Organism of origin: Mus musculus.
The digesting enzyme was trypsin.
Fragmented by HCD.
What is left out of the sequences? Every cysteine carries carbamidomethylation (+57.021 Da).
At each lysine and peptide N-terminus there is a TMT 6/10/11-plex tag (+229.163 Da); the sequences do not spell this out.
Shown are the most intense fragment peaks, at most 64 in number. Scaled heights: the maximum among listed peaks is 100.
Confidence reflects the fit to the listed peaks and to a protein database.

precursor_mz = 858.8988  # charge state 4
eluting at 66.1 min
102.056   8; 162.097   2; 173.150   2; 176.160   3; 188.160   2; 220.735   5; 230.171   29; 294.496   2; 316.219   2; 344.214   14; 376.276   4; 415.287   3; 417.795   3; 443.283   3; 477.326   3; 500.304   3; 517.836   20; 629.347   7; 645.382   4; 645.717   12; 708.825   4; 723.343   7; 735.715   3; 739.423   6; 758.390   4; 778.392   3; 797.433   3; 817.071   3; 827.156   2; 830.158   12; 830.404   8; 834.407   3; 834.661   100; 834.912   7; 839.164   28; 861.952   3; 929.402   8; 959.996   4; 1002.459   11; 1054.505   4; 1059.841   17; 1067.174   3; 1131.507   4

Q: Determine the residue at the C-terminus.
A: That is lysine (K).

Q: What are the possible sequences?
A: NVGEEEDEERGS[+79.9663]AEDAQEDAEKTK
Probability correct: 90%

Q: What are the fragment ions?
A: 102.056 is Imm-E, 230.171 is whole tag, 316.219 is a1, 344.214 is b1, 376.276 is y1, 415.287 is a2, 417.795 is y3++, 443.283 is b2, 477.326 is y2, 500.304 is b3, 517.836 is y5++, 629.347 is b4, 708.825 is b10++, 739.423 is y9++, 758.390 is b5, 834.407 is p-H3PO4++++, 929.402 is b15-H3PO4++, 959.996 is y14-H3PO4++, 1002.459 is b7, 1131.507 is b8